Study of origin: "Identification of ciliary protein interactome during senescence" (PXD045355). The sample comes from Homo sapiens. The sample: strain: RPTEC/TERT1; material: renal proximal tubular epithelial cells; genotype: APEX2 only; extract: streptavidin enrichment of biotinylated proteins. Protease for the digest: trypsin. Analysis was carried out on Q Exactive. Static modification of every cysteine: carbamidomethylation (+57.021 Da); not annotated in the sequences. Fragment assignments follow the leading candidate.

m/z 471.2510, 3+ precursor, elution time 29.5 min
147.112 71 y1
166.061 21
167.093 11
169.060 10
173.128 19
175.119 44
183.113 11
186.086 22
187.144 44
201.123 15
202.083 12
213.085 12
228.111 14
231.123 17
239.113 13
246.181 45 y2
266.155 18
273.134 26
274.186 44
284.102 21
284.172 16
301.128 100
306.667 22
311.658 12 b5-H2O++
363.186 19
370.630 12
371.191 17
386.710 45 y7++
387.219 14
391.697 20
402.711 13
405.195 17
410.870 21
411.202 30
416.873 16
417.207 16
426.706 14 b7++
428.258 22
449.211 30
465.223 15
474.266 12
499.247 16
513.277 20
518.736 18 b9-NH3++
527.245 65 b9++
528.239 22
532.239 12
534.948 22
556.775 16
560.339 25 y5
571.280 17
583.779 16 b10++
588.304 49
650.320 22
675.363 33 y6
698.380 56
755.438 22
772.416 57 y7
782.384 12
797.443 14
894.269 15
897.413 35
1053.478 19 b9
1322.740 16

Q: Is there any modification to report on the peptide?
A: None to report.

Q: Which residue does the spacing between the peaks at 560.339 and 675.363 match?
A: A difference of 115.024 is observed; it matches aspartate (D), residue mass 115.027.

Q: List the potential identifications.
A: LKHCTPDSNIVK
Estimated confidence: very high, 99%

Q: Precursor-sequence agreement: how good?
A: That is an error of +1.6 ppm, since the calculated m/z is 471.2503.

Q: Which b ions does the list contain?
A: b7, b9 and b10.

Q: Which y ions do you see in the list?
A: y1, y2, y5, y6 and y7.

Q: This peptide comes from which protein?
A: E3 ubiquitin-protein ligase SMURF2 (SMURF2, Q9HAU4), residues 643 to 654.